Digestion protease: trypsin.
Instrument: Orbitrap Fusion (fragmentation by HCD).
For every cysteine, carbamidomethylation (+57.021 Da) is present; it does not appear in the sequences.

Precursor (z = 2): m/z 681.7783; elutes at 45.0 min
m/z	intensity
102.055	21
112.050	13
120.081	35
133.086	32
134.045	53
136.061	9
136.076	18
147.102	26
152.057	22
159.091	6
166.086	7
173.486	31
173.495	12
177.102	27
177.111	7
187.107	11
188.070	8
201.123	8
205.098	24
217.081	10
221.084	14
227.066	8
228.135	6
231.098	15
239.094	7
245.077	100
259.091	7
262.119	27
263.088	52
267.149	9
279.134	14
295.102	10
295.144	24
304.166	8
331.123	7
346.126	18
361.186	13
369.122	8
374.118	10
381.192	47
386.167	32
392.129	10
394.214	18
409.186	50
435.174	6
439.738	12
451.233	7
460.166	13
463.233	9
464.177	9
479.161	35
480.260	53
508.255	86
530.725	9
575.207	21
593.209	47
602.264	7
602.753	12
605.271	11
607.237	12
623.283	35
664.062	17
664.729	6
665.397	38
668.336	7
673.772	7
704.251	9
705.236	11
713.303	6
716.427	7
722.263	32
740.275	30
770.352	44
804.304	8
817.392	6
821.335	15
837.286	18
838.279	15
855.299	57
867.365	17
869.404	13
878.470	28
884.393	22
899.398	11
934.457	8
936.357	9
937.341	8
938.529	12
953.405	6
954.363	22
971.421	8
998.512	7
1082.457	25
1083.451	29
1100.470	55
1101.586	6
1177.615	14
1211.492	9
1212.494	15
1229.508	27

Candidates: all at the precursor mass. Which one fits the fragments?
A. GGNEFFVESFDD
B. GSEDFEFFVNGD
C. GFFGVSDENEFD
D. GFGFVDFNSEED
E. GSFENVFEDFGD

(D)
A count of matched b and y ions gives 2 for A, 2 for B, 9 for C, 18 for D and 2 for E.

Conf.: secure
Peak annotations: 134.045 [y1] | 263.088 [y2] | 392.129 [y3] | 479.161 [y4] | 593.209 [y5] | 740.275 [y6] | 855.299 [y7] | 954.363 [y8] | 205.098 [b2] | 262.119 [b3] | 409.186 [b4] | 508.255 [b5] | 623.283 [b6] | 770.352 [b7] | 884.393 [b8] | 971.421 [b9] | 1100.470 [b10] | 1229.508 [b11] | 245.077 [y2-18] | 374.118 [y3-18] | 722.263 [y6-18] | 837.286 [y7-18] | 838.279 [y7-17] | 936.357 [y8-18] | 937.341 [y8-17] | 605.271 [b6-18] | 867.365 [b8-17] | 1082.457 [b10-18] | 1083.451 [b10-17] | 1211.492 [b11-18] | 1212.494 [b11-17] | 177.102 [a2] | 381.192 [a4] | 480.260 [a5] | 217.081 [int(SE)] | 231.098 [int(EE-28)] | 259.091 [int(EE)] | 304.166 [int(GFV)] | 331.123 [int(NSE)] | 346.126 [int(SEE)] | 451.233 [int(FGFV)] | 460.166 [int(NSEE)] | 464.177 [int(DFNS)] | 102.055 [E immonium] | 120.081 [F immonium]